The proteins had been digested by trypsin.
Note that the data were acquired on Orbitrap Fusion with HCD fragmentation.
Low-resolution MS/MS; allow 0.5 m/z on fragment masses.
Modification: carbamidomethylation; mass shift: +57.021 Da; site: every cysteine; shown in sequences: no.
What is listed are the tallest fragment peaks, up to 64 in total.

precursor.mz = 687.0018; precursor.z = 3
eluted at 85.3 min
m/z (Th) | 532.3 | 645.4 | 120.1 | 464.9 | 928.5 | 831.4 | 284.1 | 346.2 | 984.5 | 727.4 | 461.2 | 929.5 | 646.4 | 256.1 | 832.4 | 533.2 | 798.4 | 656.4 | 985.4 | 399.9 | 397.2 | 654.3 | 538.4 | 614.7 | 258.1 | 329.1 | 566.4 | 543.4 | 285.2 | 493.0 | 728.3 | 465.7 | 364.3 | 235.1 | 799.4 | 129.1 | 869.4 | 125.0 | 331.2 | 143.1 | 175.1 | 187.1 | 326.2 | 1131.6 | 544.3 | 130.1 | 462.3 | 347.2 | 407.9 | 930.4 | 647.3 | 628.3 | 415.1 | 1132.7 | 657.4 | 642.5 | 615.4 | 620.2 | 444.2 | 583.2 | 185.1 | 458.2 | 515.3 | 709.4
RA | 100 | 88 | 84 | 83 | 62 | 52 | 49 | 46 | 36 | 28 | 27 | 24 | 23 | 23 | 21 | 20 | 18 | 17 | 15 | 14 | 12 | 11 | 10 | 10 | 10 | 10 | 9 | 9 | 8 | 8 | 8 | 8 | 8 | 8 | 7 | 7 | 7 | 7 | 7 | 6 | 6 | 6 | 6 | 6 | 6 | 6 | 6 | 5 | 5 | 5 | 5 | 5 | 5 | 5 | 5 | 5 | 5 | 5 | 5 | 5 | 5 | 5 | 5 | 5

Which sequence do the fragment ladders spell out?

The uncharged mass of the precursor at m/z 687.0018 (3+) is 2057.984 Da.

y series, read from the C-terminus, starting from water plus a proton (19.018):
y1 175.1: +156.1 = R
y3 346.2: +171.1 = perhaps G + N (order unknown)
y4 461.2: +115.0 = D
y5 532.3: +71.1 = A
y6 645.4: +113.1 = L/I
y7 831.4: +186.0 = W
y8 928.5: +97.1 = P
Last y -> MH+ (whole peptide): 1130.5 = a stretch of undetermined residues

Stepping through the b ions from the N-terminus, beginning from a proton (1.007):
b? 331.2: +330.2 = a stretch of undetermined residues
b? 543.4: +212.2 = perhaps D + P, or L/I + V (order unknown)
b? 656.4: +113.0 = L/I
b? 727.4: +71.0 = A
b? 798.4: +71.0 = A
b? 869.4: +71.0 = A
b? 984.5: +115.1 = D
b? 1131.6: +147.1 = F

These singly charged ions give only part of the sequence: (330.2 Da)(212.2 Da)LAAADFPWLAD(171.1 Da)R. L is written for L/I.

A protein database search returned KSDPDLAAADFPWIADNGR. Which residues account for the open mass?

330.2: KSD, 330.154 by calculation
212.2: PD, 212.080 by calculation
171.1: NG, 171.064 by calculation
The whole peptide comes to 2057.981 Da, against 2057.984 measured.

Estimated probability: 99%
Ion assignments:
120.1	imm. F
175.1	y1+
329.1	y3-NH3+ or b6++
331.2	b3+
346.2	y3+
364.3	b7++
399.9	b8++
444.2	y4-NH3+
461.2	y4+
462.3	y4+ isotope
464.9	y8++
493.0	b10++
532.3	y5+
533.2	y5+ isotope
538.4	y9++
543.4	b5+
566.4	b11++
614.7	b12++
645.4	y6+
646.4	y6+ isotope
656.4	b6+
657.4	b6+ isotope
709.4	b7-H2O+
727.4	b7+
728.3	b7+ isotope
798.4	b8+
799.4	b8+ isotope
831.4	y7+
832.4	y7+ isotope
869.4	b9+
928.5	y8+
929.5	y8+ isotope
984.5	b10+
985.4	b10+ isotope
1131.6	b11+
1132.7	b11+ isotope